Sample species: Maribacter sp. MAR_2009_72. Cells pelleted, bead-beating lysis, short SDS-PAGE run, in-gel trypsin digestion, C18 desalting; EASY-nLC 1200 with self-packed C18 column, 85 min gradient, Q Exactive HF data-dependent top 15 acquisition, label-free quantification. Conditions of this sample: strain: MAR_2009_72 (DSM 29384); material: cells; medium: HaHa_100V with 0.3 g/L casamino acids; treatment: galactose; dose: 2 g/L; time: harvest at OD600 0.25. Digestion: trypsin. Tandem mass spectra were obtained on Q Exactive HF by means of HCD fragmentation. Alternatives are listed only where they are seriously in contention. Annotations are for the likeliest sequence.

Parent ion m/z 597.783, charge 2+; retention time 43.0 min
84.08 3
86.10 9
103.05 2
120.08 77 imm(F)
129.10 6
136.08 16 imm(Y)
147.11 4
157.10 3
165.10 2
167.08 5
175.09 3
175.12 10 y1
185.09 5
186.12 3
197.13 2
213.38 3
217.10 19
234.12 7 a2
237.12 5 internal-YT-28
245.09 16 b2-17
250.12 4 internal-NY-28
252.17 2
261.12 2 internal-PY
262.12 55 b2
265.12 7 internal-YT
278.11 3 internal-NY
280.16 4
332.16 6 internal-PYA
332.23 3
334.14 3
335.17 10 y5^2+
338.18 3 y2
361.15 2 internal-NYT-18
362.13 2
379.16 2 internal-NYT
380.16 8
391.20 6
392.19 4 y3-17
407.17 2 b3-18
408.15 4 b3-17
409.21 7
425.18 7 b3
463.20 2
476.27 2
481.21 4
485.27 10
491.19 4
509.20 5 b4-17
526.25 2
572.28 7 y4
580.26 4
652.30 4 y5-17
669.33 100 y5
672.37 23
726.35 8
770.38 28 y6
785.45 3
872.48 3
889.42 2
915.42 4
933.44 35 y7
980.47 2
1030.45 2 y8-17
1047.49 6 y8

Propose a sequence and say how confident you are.
FNYTPYAYR [high, 99%]

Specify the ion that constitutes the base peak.
m/z 669.33 is labelled y5, which refers to the last 5 residues (PYAYR), charge 1+.